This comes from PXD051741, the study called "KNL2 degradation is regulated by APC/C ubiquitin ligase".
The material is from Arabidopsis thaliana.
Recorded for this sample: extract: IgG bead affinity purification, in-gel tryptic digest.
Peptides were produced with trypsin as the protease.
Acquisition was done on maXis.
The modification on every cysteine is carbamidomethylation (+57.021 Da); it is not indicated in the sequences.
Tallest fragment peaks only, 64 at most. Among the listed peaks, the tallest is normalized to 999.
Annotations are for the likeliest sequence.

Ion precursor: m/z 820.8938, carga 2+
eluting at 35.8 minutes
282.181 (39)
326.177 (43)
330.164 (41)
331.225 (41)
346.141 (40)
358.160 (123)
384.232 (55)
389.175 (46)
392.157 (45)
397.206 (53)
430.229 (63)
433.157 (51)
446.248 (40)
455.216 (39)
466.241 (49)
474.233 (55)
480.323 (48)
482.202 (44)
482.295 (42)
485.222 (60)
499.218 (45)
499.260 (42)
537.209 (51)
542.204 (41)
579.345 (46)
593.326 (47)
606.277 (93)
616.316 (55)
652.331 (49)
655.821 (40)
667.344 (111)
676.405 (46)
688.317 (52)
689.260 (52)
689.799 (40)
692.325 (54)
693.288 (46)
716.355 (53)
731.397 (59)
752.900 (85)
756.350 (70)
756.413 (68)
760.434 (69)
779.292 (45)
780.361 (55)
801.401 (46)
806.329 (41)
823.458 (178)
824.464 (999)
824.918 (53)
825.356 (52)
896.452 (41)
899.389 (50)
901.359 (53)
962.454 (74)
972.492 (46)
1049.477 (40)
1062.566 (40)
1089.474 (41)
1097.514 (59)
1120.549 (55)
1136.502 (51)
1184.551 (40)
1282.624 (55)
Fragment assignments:
* 667.344 = y5
* 896.452 = y8 +ASA
* 1097.514 = y10 +NS
* 1184.551 = y11 +S
* 358.160 = b3 +DEI
* 1120.549 = y11-CH4SO
* 330.164 = a3
Candidates:
  DEIVSNSASAPM(ox)YLK	90%
Elemental formula: C70H113N17O26S; Calculated monoisotopic mass: 1639.7763 Da; Intensity explained: 11%; Backbone bonds with an ion: 5 of 14